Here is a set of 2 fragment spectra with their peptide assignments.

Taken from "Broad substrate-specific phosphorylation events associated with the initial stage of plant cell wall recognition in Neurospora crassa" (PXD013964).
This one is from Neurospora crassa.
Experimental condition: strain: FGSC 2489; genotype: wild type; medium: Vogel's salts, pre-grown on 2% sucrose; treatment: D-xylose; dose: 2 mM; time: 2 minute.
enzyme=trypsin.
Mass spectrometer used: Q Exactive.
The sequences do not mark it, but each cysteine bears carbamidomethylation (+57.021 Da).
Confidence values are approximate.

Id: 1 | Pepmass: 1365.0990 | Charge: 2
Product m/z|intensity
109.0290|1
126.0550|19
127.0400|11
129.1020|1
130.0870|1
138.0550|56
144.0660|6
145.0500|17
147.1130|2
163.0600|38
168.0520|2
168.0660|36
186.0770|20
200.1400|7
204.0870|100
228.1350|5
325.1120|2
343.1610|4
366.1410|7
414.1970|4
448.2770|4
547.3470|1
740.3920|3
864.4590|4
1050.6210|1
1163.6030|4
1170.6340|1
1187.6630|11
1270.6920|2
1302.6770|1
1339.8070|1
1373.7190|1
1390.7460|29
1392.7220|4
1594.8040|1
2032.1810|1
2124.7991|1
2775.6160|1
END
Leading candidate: NIDAIN(+1540.53)VTSIK isolated at M+1
P(correct): 0.90
Source protein: Clock-controlled gene-15 (ccg-15, Q1K6S6); Position in protein: 150-160; Organism: Neurospora crassa; Order taken from the database: N1-I2, I5-N6, T8-I10
Ion assignments: {"129.1020": "y(1)-H2O", "130.0870": "y(1)-NH3", "138.0550": "ox HexNAc fragment", "144.0660": "ox HexNAc fragment", "147.1130": "y(1)", "168.0660": "ox HexNAc-2H2O", "186.0770": "ox HexNAc-H2O", "200.1400": "a(2)", "204.0870": "ox HexNAc", "228.1350": "b(2)", "343.1610": "b(3)", "366.1410": "ox HexHexNAc", "414.1970": "b(4)", "448.2770": "y(4)", "547.3470": "y(5)", "740.3920": "b(7)", "1187.6630": "Y0", "1390.7460": "Y1"}

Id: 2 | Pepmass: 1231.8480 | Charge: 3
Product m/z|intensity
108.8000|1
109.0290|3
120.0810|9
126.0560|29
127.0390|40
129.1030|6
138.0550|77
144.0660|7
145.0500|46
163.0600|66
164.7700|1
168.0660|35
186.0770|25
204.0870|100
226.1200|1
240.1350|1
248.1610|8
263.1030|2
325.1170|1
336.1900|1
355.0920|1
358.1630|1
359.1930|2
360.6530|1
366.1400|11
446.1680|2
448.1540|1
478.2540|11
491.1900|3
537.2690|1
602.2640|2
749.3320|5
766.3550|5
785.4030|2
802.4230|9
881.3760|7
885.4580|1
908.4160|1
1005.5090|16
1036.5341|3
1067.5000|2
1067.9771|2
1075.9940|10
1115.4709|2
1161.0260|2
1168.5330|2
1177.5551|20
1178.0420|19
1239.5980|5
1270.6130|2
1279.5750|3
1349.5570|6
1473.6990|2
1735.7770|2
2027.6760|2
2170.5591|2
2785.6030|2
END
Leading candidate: FDNNKFDSFSFPN(+1540.53)LTETK isolated at M+2
P(correct): 0.90
Source protein: Clock-controlled gene-15 (ccg-15, Q1K6S6); Position in protein: 228-245; Organism: Neurospora crassa; Order taken from the database: F1-D2, K5-F6, S8-F9, S10-F11, P12-L14, T15-E16, T17-K18
Ion assignments: {"120.0810": "imm. F", "129.1030": "y(1)-H2O", "138.0550": "ox HexNAc fragment", "144.0660": "ox HexNAc fragment", "168.0660": "ox HexNAc-2H2O", "186.0770": "ox HexNAc-H2O", "204.0870": "ox HexNAc", "248.1610": "y(2)", "263.1030": "b(2)", "359.1930": "y(3)-H2O", "366.1400": "ox HexHexNAc", "478.2540": "y(4)", "491.1900": "b(4)", "602.2640": "b(5)-NH3", "749.3320": "b(6)-NH3", "766.3550": "b(6)", "785.4030": "y(7)-NH3", "802.4230": "y(7)", "881.3760": "b(7)", "1036.5341": "y(9)", "1075.9940": "Y0++", "1115.4709": "b(9)", "1177.5551": "Y1++", "1270.6130": "y(11)", "1349.5570": "b(11)"}